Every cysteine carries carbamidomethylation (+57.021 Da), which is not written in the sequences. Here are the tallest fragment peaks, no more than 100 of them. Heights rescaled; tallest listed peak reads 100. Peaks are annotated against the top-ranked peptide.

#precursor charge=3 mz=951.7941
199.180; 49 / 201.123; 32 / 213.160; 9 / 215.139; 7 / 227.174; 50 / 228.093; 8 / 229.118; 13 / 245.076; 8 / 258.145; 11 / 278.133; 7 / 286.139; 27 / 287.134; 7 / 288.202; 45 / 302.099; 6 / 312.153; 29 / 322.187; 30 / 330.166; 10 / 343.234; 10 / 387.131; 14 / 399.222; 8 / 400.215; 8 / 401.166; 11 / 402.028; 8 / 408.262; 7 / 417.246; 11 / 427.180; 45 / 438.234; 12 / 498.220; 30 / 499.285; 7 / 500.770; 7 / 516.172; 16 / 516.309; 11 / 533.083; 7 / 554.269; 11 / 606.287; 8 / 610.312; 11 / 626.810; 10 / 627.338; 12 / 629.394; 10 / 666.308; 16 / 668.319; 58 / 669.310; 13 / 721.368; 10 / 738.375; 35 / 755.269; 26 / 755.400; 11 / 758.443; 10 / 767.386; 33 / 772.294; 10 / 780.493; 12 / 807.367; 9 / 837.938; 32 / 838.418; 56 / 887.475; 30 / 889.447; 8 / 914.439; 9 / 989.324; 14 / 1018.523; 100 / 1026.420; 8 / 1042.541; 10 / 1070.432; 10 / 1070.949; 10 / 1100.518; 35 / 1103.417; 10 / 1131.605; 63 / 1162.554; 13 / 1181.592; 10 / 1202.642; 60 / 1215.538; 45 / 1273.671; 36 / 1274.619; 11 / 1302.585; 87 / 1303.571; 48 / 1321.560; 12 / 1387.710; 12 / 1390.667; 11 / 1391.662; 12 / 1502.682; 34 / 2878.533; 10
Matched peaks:
- 201.123: b2
- 258.145: int(AVS)
- 286.139: int(DAV)
- 287.134: int(TAN)
- 302.099: int(DDA)
- 312.153: int(PVD)
- 322.187: y2
- 400.215: int(TANL)
- 401.166: int(VDDA)
- 427.180: int(PVDD)
- 498.220: int(PVDDA)
- 499.285: b5
- 554.269: y4
- 610.312: b6-NH3
- 627.338: b6
- 668.319: y5
- 738.375: b8-NH3
- 755.400: b8
- 767.386: y6
- 838.418: y7
- 1100.518: y9
- 1181.592: b12
- 1215.538: y10
- 1302.585: y11
- 1502.682: y13
Candidates, best first: {"VTANLQGAPVDDAVSISDFDAVNMTFR": 0.99}
Modifications: none
Molecular formula: C123H193N33O43S
Mass error: -1.6 ppm
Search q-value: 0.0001
Precursor neutral mass: 2852.360 Da
Residues the ladder does not order: V1-T2, A3-L5, G7-A8, P9-D12, A13-V14, S15-I16, F19-D20, M24-T25, F26-R27

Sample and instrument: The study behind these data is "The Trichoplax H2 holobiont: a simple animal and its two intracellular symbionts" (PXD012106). Source species: Trichoplax sp. H2. The sample: material: whole animals. Digested with trypsin. Peptides were fragmented with HCD and the spectra were recorded on Q Exactive.